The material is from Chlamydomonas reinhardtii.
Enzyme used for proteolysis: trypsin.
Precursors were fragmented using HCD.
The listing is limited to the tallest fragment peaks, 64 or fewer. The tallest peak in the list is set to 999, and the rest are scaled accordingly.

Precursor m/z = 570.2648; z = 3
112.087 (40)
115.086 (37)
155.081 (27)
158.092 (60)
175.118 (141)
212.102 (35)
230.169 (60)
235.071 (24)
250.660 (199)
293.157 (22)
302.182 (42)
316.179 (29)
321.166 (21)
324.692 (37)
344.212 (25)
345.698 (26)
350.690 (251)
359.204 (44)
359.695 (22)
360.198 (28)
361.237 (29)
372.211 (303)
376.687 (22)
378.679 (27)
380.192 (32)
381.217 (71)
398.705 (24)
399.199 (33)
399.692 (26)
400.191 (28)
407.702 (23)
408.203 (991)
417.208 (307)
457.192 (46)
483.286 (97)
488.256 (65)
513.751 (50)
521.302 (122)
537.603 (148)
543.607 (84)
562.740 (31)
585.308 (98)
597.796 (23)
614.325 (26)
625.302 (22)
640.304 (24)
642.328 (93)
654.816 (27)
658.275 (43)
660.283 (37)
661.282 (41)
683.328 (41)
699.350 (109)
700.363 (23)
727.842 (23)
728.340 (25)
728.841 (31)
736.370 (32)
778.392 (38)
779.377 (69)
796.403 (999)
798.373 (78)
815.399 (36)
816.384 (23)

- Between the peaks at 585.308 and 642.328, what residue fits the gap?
  The gap equals 57.020 and corresponds to glycine (G), which has a residue mass of 57.021.

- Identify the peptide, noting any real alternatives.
  [TMT6plex]-GGRMS[Phospho]DPGGPAGGGAR
Assignment confidence: near certain, 99%

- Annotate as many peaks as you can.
  796.403 = y10, 408.203 = b6-98^2, 350.690 = b5-98^2, 250.660 = b3^2, 537.603 = precursor-98^3, 175.118 = y1, 699.350 = y9, 585.308 = y7, 483.286 = b3-17, 642.328 = y8, 779.377 = y10-17, 488.256 = y6, 230.169 = cleaved tag, 158.092 = y1-17, 513.751 = b9-98^2, 457.192 = b6^2, 683.328 = b14-98^2, 112.087 = imm. R-17, 815.399 = b6-98, 212.102 = PGG internal, 380.192 = PGGPA internal, 562.740 = b9^2, 316.179 = b4^2, 400.191 = y5-17, 360.198 = y4, 155.081 = PG internal, 654.816 = b13-98^2, 614.325 = b4-17, 344.212 = b2, 398.705 = y10^2, 597.796 = b11-98^2, 293.157 = y7^2, 625.302 = y8-17

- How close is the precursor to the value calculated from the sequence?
  That is an error of +0.6 ppm, since the calculated m/z is 570.2644.

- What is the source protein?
  Uncharacterized protein (CHLRE_11g479550v5, A0A2K3D8K9), residues 955 to 970.

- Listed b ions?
  b2, b3, b4, b6 and b9.

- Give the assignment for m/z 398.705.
  The ion y10^2 accounts for m/z 398.705: the last 10 residues (PGGPAGGGAR), charge 2+.